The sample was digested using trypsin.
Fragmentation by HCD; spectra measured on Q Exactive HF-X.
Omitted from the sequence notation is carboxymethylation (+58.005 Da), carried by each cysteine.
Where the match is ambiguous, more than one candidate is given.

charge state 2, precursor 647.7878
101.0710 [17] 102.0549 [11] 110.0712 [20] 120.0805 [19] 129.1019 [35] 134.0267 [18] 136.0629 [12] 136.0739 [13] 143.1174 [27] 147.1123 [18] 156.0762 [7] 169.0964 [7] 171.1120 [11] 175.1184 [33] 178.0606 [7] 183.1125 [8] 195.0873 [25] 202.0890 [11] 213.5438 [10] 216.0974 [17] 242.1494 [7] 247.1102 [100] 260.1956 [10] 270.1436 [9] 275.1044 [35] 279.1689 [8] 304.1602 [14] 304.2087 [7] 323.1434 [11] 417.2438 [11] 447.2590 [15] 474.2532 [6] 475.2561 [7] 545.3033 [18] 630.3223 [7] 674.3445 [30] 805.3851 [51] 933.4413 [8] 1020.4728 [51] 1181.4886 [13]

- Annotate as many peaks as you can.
  175.1184 y1 +R; 304.1602 y2 +E; 417.2438 y3 +L; 545.3033 y4 +Q; 674.3445 y5 +E; 805.3851 y6 +M; 933.4413 y7 +Q; 1020.4728 y8 +S; 1181.4886 y9 +C; 275.1044 b2 +LC; 247.1102 a2; 216.0974 internal SQ; 242.1494 internal QL; 101.0710 Q immonium; 102.0549 E immonium

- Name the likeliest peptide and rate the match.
  #1 LCSQMEQLER [90%]

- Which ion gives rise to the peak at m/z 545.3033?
  That peak, m/z 545.3033, is y4: the last 4 residues (QLER), charge 1+.